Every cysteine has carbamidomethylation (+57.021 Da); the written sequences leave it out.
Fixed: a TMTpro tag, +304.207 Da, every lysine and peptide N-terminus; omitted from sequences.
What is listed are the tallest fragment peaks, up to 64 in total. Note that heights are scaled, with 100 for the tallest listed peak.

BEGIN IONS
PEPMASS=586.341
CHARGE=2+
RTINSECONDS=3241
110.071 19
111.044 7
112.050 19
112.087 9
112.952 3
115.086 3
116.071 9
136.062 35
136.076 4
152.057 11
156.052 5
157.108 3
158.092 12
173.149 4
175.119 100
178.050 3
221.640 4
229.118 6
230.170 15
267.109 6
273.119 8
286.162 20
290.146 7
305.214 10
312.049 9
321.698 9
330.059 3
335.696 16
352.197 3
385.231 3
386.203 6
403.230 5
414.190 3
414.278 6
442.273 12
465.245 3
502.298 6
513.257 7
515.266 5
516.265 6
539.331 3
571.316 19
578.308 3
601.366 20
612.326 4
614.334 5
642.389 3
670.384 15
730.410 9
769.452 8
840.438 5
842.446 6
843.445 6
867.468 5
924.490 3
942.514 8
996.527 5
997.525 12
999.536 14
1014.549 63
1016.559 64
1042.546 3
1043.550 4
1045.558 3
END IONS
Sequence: HEVVLDR
Probability correct: 99%
Alternative assignments: nothing close
Mods: only the fixed ones
Calculated mass: 1170.6682 Da
Intensity explained: 39%
Bonds covered: 6 of 6
Order not shown by the fragments: none
Assigned peaks: imm H 110.071, imm R-NH3 112.087, y1-H2O 157.108, y1-NH3 158.092, y1 175.119, y2-NH3 273.119, y2 290.146, whole tag 305.214, b4++ 385.231, y3-NH3 386.203, y3 403.230, a1 414.278, b1 442.273, y4 502.298, b2 571.316, y5 601.366, a3 642.389, b3 670.384, y6 730.410, b4 769.452

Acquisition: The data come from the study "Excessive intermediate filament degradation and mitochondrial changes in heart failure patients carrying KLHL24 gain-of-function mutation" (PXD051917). Material from Homo sapiens was analysed. The protease here was trypsin. Precursors were fragmented using HCD; instrument: Orbitrap Exploris 480.